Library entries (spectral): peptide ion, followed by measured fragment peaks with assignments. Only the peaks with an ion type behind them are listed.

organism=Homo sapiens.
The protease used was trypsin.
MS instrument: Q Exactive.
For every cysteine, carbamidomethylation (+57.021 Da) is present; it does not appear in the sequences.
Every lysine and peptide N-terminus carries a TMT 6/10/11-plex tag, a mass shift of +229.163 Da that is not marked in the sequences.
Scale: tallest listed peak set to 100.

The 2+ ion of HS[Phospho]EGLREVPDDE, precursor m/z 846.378
Mz 110.071 Int 20 (immonium H)
Mz 230.170 Int 100 (tag ion)
Mz 328.113 Int 19 (internal PDD)
Mz 339.233 Int 13 (a1)
Mz 367.228 Int 16 (b1)
Mz 436.249 Int 18 (b2-H3PO4)
Mz 446.252 Int 17 (b6-H3PO4 2+)
Mz 475.166 Int 24 (y4)
Mz 510.773 Int 18 (b7-H3PO4 2+)
Mz 560.308 Int 7 (b8-H3PO4 2+)
Mz 565.292 Int 10 (b3-H3PO4)
Mz 622.310 Int 8 (b4-H3PO4)
Mz 666.347 Int 30 (b10-H3PO4 2+)
Mz 723.861 Int 27 (b11-H3PO4 2+)
Mz 797.387 Int 38 (precursor-H3PO4 2+)
Mz 1029.483 Int 16 (y9)
Mz 1158.525 Int 6 (y10)
Mz 1227.544 Int 15 (y11-H3PO4)
Confidence: 99%

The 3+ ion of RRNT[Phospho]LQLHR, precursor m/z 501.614
Mz 110.071 Int 90 (immonium H)
Mz 112.087 Int 25 (immonium R-NH3)
Mz 158.092 Int 20 (y1-NH3)
Mz 175.119 Int 100 (y1)
Mz 230.170 Int 37 (tag ion)
Mz 271.690 Int 10 (b2 2+)
Mz 295.152 Int 8 (y2-NH3)
Mz 312.177 Int 10 (y2)
Mz 320.198 Int 10 (b3-NH3 2+)
Mz 370.230 Int 27 (b4-H3PO4 2+)
Mz 386.271 Int 10 (b1)
Mz 425.262 Int 14 (y3)
Mz 468.955 Int 21 (precursor-H3PO4 3+)
Mz 490.801 Int 7 (b6-H3PO4 2+)
Mz 553.322 Int 12 (y4)
Mz 666.404 Int 14 (y5)
Mz 749.442 Int 10 (y6-H3PO4)
Mz 863.488 Int 6 (y7-H3PO4)
Confidence: 99%

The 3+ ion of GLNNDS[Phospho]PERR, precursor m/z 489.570
Mz 112.087 Int 34 (immonium R-NH3)
Mz 158.092 Int 12 (y1-NH3)
Mz 166.113 Int 73 (y2 2+)
Mz 175.118 Int 100 (y1)
Mz 230.169 Int 36 (tag ion)
Mz 259.196 Int 11 (a1)
Mz 270.647 Int 19 (y4-NH3 2+)
Mz 279.160 Int 46 (y4 2+)
Mz 287.191 Int 66 (b1)
Mz 313.671 Int 55 (y5-H3PO4 2+)
Mz 314.193 Int 20 (y2-NH3)
Mz 331.219 Int 11 (y2)
Mz 371.184 Int 11 (y6-H3PO4 2+)
Mz 372.279 Int 44 (a2)
Mz 383.202 Int 8 (internal PER)
Mz 400.274 Int 63 (b2)
Mz 443.234 Int 26 (y3-NH3)
Mz 456.909 Int 72 (precursor-H3PO4 3+)
Mz 486.323 Int 17 (a3)
Mz 514.317 Int 70 (b3)
Mz 540.288 Int 23 (y4-NH3)
Mz 600.365 Int 13 (a4)
Mz 611.333 Int 10 (b4-NH3)
Mz 628.360 Int 27 (b4)
Mz 743.385 Int 30 (b5)
Mz 812.407 Int 10 (b6-H3PO4)
Mz 1038.499 Int 7 (b8-H3PO4)
Confidence: 99%

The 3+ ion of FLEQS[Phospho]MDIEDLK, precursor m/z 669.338
Mz 120.080 Int 10 (immonium F)
Mz 230.169 Int 77 (tag ion)
Mz 349.242 Int 15 (a1)
Mz 376.274 Int 100 (y1)
Mz 377.236 Int 41 (b1)
Mz 489.357 Int 55 (y2)
Mz 490.321 Int 66 (b2)
Mz 591.369 Int 18 (a3)
Mz 604.383 Int 47 (y3)
Mz 619.363 Int 76 (b3)
Mz 715.415 Int 13 (y4-H2O)
Mz 733.424 Int 39 (y4)
Mz 747.420 Int 20 (b4)
Mz 816.443 Int 18 (b5-H3PO4)
Mz 1062.509 Int 49 (b7-H3PO4)
Confidence: 99%